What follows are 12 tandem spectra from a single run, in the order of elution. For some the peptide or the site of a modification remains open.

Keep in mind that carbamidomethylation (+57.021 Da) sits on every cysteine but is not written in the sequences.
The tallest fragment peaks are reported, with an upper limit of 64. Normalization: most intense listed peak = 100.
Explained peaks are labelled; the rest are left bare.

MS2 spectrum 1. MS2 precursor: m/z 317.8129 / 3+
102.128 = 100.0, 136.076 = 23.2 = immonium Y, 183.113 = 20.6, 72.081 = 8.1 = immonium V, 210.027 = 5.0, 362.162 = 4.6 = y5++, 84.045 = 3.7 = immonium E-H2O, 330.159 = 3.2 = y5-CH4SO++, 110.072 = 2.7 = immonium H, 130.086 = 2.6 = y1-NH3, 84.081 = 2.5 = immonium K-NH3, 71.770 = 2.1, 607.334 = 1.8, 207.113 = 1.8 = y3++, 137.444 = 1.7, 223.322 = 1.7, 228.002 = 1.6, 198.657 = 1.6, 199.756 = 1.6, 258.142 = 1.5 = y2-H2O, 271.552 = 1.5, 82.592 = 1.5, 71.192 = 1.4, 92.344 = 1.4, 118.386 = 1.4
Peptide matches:
1. EVYM[Oxidation]HEK: 90%
Precursor neutral mass: 950.417 Da

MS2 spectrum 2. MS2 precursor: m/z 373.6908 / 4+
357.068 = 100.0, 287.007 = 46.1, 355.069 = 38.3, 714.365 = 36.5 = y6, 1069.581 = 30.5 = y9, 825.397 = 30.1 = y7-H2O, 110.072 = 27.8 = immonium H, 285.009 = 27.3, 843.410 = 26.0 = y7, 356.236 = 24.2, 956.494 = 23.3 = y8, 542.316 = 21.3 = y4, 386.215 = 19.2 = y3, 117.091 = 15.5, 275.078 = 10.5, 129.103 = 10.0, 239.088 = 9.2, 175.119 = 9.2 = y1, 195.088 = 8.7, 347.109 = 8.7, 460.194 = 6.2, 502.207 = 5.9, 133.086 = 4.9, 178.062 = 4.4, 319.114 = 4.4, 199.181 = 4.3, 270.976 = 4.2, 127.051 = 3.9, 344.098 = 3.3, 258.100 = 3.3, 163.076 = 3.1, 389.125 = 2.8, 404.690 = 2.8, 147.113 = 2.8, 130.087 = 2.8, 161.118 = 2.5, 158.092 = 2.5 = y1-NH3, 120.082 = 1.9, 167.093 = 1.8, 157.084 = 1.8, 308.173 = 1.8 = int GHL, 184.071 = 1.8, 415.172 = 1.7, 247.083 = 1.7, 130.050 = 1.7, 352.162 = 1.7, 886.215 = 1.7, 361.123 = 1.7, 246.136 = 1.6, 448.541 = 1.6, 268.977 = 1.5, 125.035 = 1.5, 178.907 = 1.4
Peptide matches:
1. NNGHLIEGDRPNR: 98%
Precursor neutral mass: 1490.734 Da

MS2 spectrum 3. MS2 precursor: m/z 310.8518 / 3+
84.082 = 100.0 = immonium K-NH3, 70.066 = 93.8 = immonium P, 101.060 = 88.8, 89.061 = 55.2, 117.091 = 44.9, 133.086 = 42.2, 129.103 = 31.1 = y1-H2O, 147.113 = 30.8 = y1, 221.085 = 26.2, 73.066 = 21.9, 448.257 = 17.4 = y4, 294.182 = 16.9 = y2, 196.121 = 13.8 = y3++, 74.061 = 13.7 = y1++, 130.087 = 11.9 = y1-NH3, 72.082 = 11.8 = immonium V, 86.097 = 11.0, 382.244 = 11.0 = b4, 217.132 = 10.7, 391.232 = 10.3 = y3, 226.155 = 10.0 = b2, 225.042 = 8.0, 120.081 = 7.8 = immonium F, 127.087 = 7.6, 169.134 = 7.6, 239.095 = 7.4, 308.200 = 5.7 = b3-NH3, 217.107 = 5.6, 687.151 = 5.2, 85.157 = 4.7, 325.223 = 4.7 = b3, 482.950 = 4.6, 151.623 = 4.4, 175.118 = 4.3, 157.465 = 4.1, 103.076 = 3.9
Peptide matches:
1. KPVGTGPFK: 95%
Precursor neutral mass: 929.534 Da

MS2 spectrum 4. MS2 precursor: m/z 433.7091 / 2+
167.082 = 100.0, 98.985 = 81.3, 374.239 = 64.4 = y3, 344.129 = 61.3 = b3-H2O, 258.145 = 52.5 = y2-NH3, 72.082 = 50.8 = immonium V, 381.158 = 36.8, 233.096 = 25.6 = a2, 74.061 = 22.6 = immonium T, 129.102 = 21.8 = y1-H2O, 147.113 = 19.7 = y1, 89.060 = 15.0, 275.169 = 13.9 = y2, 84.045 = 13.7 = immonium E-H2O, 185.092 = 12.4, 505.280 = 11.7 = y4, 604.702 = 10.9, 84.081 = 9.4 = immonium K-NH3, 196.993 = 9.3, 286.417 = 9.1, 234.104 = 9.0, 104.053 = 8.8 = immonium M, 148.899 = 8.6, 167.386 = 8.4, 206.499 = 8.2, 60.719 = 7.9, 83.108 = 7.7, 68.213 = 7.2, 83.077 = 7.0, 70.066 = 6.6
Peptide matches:
1. EMTMVQK: 85%
2. something unlisted: 15%
Precursor neutral mass: 865.404 Da

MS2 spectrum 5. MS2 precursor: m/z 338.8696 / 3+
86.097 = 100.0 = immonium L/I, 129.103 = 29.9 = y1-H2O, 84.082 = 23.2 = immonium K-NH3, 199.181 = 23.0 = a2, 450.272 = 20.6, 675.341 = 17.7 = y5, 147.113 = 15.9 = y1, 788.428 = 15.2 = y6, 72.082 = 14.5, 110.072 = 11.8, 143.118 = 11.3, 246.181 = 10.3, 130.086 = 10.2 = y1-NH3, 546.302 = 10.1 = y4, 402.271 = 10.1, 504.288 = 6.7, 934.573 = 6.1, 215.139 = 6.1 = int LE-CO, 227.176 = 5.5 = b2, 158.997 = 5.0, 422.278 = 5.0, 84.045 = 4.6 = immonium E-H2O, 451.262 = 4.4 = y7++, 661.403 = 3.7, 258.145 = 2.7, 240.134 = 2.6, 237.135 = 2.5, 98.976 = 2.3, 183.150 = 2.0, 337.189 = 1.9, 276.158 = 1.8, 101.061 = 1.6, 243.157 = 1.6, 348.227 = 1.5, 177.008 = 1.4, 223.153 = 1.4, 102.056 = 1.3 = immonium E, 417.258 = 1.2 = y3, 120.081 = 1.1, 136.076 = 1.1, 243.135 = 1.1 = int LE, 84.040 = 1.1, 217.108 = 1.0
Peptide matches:
1. ILLEENRK: 98%
Precursor neutral mass: 1013.587 Da

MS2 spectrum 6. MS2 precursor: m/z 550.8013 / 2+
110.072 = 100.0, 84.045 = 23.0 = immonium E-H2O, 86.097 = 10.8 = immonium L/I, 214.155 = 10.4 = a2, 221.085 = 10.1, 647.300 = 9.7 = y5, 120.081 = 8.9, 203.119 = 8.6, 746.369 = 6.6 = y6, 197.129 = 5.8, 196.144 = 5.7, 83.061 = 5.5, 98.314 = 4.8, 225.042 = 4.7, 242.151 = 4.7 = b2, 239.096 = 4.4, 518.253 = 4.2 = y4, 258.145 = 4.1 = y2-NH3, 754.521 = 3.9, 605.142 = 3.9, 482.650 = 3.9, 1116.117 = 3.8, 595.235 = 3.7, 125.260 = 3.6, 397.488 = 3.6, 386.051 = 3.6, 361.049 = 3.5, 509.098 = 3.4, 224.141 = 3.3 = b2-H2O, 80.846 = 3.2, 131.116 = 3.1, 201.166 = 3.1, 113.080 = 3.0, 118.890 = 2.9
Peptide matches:
1. QIIVEENQK: 50%
2. QILVEENQK: 50%
I/L variants: identical fragment masses.
Precursor neutral mass: 1099.588 Da

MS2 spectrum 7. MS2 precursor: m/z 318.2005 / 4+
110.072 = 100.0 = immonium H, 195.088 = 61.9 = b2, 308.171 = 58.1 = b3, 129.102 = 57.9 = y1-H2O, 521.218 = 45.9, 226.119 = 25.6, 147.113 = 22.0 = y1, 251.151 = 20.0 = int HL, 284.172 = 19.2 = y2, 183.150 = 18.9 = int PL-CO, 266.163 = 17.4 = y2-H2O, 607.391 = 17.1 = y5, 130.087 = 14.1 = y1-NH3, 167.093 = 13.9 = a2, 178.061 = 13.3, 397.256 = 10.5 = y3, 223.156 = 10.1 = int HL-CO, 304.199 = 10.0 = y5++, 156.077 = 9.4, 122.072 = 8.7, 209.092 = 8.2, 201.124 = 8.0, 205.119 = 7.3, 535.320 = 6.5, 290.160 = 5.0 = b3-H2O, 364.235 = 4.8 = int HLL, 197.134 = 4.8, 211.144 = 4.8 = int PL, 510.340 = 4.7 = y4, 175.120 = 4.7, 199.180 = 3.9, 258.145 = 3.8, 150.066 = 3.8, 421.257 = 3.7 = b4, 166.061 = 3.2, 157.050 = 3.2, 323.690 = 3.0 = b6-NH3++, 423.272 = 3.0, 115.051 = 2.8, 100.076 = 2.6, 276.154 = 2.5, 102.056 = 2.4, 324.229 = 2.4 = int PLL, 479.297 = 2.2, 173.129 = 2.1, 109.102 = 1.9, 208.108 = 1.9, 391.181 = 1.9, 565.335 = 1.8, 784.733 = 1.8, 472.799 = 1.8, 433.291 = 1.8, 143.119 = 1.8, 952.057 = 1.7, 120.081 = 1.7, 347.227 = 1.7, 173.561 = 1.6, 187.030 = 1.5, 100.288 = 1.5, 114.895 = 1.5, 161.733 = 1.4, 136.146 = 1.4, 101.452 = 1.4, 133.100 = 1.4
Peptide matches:
1. GHLLNKPLLHK: 99%
Precursor neutral mass: 1268.773 Da

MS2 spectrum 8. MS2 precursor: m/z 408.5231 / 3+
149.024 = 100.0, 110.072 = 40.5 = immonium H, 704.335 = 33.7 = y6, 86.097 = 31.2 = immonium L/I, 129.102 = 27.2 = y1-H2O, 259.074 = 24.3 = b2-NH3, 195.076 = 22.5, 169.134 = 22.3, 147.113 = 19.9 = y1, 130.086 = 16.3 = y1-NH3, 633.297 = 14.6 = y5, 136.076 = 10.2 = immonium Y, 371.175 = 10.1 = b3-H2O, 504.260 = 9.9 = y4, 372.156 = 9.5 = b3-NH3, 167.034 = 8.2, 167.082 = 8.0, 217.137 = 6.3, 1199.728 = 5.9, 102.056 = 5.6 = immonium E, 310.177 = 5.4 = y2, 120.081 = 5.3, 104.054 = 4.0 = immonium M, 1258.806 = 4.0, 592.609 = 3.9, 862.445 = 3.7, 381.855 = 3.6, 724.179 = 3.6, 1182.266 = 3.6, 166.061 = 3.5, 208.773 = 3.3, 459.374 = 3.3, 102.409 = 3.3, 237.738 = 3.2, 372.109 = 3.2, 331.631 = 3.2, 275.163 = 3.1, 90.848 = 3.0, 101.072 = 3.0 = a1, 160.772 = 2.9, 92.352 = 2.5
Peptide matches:
1. QM[Oxidation]LMAEGHYK: 99%
Precursor neutral mass: 1222.547 Da

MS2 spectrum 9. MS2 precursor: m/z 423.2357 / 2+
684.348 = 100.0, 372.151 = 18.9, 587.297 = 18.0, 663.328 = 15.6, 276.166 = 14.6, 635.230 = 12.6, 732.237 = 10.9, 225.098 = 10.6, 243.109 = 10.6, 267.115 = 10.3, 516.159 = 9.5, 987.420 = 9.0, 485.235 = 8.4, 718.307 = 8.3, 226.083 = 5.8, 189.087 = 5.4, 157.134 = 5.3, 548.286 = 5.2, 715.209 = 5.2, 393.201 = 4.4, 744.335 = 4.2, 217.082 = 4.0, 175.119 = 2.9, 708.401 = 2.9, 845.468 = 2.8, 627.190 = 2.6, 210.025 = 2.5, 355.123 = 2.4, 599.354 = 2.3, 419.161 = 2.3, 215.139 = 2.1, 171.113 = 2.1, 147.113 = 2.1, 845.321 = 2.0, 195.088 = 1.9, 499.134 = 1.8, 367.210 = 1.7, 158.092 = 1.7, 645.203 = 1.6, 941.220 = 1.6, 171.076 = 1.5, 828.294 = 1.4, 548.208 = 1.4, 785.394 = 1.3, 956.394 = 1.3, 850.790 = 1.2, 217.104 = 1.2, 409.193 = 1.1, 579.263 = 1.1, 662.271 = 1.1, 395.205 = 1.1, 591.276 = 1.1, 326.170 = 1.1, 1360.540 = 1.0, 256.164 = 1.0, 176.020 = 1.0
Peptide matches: unidentified
Precursor neutral mass: 844.457 Da

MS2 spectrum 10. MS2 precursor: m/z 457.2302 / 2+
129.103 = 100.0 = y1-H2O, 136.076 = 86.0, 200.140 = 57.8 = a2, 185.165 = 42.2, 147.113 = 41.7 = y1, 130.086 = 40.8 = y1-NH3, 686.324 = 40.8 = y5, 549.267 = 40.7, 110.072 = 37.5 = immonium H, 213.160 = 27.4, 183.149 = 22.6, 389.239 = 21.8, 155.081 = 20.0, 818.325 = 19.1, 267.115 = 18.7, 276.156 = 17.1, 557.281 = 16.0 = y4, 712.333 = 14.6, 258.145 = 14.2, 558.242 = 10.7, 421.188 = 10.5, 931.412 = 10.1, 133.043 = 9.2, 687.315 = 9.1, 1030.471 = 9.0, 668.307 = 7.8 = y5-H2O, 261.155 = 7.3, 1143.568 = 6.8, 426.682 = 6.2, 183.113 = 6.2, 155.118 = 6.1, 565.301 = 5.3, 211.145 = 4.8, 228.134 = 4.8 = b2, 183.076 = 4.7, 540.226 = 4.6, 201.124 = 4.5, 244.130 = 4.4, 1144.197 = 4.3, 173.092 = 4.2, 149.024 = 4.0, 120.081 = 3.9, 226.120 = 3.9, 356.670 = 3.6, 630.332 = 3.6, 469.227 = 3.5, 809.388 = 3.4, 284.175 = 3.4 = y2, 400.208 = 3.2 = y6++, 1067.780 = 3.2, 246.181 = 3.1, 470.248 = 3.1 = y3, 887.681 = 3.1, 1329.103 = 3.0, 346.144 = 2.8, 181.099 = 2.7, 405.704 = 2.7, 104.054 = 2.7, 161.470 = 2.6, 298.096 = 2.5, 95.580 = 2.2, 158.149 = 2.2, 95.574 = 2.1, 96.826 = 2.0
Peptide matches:
1. NLESWHK: 95%
Precursor neutral mass: 912.446 Da

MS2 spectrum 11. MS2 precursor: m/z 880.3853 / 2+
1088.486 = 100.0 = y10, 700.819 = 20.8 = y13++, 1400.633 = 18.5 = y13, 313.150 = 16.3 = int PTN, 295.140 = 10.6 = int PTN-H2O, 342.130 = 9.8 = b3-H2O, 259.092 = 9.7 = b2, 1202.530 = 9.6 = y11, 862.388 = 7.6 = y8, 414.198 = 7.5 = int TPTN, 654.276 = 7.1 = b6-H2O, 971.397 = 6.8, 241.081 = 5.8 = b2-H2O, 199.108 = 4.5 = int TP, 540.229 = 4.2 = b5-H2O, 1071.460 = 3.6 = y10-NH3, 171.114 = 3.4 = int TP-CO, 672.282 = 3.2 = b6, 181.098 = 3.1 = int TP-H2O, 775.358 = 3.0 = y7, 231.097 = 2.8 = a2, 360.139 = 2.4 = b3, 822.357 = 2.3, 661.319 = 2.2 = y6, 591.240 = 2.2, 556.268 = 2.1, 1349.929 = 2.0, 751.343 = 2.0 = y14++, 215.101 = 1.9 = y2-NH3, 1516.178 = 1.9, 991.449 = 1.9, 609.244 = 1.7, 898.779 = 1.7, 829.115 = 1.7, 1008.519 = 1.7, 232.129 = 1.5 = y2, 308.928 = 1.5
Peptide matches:
1. EETPTNPESNKGDENV: 99%
Precursor neutral mass: 1758.756 Da

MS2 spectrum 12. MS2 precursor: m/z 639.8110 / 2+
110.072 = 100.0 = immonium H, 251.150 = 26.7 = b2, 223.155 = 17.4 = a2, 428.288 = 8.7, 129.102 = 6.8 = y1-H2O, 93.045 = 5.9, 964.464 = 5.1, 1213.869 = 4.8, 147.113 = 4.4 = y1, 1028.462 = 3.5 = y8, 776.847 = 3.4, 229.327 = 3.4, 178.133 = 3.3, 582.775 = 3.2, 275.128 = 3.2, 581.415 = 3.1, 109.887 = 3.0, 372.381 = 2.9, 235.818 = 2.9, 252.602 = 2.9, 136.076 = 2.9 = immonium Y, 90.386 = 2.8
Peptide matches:
1. HLSQM[Oxidation]YENLK: 60%
2. something unlisted: 40%
Precursor neutral mass: 1277.607 Da

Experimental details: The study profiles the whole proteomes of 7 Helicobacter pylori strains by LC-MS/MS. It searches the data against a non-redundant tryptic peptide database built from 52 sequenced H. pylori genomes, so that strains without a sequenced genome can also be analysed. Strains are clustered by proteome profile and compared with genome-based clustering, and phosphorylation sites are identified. Sample details: organism: Helicobacter pylori. The protease used was trypsin.